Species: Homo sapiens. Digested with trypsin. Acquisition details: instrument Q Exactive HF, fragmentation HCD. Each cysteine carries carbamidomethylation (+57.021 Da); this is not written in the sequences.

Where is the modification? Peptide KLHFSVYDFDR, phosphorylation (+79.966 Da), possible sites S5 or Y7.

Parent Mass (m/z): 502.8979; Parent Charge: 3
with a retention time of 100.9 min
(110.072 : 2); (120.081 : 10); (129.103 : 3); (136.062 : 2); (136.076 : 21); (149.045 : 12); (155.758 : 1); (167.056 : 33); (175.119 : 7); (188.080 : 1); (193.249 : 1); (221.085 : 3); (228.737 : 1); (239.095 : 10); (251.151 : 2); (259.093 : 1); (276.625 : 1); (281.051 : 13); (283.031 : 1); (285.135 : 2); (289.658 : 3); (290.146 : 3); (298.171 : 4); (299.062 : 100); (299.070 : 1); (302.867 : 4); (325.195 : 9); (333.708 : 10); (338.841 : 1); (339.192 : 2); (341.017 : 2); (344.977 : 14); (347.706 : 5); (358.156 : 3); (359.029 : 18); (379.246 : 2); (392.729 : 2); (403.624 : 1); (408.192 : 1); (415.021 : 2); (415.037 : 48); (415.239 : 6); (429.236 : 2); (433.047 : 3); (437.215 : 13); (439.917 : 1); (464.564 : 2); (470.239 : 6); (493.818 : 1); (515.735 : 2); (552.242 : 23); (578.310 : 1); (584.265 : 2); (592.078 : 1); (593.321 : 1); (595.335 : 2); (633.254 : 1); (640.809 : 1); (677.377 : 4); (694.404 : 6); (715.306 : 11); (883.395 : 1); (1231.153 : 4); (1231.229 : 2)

S5 carries the modification: KLHFS[+79.9663]VYDFDR. Agreement with y5(2+) at 358.156 and y5 at 715.306 is found for S5 but not for Y7.

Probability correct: 0.99
Ions assigned:
175.119	y1
290.146	y2
437.215	y3
552.242	y4
276.625	y4(2+)
715.306	y5
358.156	y5(2+)
633.254	y9(2+)
379.246	b3
883.395	y7-H3PO4
515.735	y8-H3PO4(2+)
584.265	y9-H3PO4(2+)
640.809	y10-H3PO4(2+)
595.335	b5-H3PO4
298.171	b5-H3PO4(2+)
694.404	b6-H3PO4
347.706	b6-H3PO4(2+)
429.236	b7-H3PO4(2+)
470.239	parent-H3PO4(3+)
110.072	immonium H
120.081	immonium F
136.076	immonium Y